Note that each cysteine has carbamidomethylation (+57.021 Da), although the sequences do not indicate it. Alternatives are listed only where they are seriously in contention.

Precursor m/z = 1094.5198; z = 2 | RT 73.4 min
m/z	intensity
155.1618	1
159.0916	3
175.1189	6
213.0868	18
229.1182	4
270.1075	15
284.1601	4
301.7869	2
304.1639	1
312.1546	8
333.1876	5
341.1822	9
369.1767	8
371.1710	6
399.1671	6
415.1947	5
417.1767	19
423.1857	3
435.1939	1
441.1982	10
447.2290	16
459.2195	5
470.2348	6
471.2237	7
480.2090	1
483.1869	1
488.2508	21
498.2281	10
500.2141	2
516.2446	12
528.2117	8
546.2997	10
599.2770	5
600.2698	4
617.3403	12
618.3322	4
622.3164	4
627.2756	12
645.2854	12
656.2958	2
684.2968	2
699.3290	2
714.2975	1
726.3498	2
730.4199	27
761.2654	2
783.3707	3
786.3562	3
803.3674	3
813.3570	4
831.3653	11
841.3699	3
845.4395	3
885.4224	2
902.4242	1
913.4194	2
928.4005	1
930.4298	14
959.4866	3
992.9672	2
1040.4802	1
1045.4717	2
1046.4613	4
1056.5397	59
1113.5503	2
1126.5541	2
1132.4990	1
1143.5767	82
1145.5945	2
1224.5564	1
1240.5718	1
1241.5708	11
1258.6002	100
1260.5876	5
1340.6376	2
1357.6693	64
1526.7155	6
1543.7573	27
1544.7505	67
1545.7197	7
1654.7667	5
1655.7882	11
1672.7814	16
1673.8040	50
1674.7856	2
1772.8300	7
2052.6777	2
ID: FGPDVEWVDSPNDLAVNSAR [almost certain, 99%]
Theoretical neutral mass: 2187.0233 Da
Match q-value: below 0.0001
Assigned peaks:
  159.0916 imm W
  175.1189 y1
  213.0868 internal PD
  229.1182 internal VE
  270.1075 internal GPD
  312.1546 internal PDV
  333.1876 y3
  369.1767 internal GPDV
  399.1671 b4-H2O
  415.1947 internal VEW
  417.1767 b4
  441.1982 internal PDVE
  447.2290 y4
  488.2508 a5
  498.2281 b5-H2O
  516.2446 b5
  546.2997 y5
  617.3403 y6
  627.2756 b6-H2O
  645.2854 b6
  726.3498 internal PDVEWV
  730.4199 y7
  803.3674 a7
  813.3570 b7-H2O
  831.3653 b7
  845.4395 y8
  930.4298 b8
  959.4866 y9
  1045.4717 b9
  1056.5397 y10
  1126.5541 y11-NH3
  1132.4990 b10
  1143.5767 y11
  1240.5718 y12-H2O
  1241.5708 y12-NH3
  1258.6002 y12
  1340.6376 y13-NH3
  1357.6693 y13
  1526.7155 y14-NH3
  1543.7573 y14
  1654.7667 y15-H2O
  1655.7882 y15-NH3
  1672.7814 y15

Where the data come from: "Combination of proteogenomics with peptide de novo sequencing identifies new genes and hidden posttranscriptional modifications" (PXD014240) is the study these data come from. The sample was sourced from Sordaria macrospora. Recorded for this sample: strain: R19027 (wild type); genotype: wild type; genome: PRJNA391581; material: mycelium; time: 7 days; medium: BMM liquid medium; method: trypsin digestion, pH 8. Digested with trypsin.